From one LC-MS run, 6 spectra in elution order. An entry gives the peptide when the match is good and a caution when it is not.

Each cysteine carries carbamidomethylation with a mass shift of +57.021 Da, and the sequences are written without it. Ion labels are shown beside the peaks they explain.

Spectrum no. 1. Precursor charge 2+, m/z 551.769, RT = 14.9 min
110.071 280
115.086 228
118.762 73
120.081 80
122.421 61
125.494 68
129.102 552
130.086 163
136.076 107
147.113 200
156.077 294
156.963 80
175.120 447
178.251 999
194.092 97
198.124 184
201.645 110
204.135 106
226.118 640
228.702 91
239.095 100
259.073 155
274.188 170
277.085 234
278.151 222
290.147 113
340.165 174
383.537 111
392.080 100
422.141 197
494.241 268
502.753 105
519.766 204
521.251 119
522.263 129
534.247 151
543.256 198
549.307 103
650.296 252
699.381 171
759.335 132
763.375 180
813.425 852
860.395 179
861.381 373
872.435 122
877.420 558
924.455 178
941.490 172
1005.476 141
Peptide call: no confident match

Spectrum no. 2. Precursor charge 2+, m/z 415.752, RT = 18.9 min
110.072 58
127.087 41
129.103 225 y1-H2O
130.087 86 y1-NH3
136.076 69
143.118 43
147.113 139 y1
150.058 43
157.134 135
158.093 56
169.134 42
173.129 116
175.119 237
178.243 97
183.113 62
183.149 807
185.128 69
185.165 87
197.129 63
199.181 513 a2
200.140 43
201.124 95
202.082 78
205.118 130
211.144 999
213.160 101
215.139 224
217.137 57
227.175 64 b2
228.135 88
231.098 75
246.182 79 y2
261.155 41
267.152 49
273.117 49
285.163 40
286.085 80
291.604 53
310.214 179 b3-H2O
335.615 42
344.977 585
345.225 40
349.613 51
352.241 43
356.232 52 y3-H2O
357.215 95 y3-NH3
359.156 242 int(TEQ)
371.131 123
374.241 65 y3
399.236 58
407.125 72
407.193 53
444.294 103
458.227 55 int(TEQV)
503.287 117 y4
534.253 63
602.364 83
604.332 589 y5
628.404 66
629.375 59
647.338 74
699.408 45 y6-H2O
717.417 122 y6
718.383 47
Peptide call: LITEQVK (prob. 98%)

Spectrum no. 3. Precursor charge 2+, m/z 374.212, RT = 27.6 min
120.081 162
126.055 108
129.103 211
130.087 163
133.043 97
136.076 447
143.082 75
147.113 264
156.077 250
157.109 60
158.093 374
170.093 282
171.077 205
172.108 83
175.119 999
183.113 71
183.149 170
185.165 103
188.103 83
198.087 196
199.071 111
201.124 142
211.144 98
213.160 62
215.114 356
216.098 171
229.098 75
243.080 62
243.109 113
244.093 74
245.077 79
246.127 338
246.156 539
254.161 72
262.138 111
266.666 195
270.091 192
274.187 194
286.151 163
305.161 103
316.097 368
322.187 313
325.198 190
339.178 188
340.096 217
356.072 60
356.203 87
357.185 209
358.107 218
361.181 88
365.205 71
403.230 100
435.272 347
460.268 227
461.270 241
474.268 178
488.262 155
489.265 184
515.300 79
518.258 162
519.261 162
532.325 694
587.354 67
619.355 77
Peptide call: no peptide assigned

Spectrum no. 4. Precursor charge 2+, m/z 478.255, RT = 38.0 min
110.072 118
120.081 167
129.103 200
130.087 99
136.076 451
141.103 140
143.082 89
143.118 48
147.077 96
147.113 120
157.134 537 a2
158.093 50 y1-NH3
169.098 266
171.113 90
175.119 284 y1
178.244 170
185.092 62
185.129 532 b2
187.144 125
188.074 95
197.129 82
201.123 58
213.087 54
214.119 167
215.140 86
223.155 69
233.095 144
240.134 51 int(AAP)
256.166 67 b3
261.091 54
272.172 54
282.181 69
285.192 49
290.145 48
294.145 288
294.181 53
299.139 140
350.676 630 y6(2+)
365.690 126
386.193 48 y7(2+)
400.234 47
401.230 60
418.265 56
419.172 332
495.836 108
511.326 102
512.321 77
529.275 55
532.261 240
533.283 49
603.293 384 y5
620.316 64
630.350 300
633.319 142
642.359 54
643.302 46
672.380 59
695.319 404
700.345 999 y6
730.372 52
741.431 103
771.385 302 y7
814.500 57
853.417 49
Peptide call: LAAPPPSM(+15.99)R (prob. 55%); else another sequence or form (prob. 45%)

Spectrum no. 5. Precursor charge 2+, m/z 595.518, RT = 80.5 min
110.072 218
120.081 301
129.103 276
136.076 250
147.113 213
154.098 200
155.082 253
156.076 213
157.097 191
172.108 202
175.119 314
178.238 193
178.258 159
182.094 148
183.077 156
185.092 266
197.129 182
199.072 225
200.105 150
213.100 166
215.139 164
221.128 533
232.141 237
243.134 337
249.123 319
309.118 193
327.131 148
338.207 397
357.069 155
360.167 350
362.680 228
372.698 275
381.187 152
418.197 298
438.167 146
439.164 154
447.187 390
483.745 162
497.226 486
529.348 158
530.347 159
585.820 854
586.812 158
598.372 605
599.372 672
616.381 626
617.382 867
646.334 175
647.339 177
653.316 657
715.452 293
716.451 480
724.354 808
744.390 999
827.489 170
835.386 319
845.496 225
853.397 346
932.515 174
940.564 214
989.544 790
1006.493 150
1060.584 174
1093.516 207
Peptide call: no reliable match

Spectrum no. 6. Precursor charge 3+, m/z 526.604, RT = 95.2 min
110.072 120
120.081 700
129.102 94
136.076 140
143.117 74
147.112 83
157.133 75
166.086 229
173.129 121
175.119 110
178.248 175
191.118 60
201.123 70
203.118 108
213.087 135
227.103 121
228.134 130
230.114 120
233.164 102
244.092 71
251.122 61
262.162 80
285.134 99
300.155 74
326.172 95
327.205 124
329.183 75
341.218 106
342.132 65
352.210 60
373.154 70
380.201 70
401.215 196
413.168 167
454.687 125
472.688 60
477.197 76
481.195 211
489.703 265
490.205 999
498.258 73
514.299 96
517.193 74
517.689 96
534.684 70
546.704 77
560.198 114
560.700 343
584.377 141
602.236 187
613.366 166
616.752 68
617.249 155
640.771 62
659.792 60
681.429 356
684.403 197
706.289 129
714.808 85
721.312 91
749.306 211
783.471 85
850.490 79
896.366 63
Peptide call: no peptide assigned

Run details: Sample species: Moorella thermoacetica ATCC 39073. The sample: strain: ATCC 39073. The digest was prepared with trypsin. Measured on Orbitrap Fusion Lumos (HCD).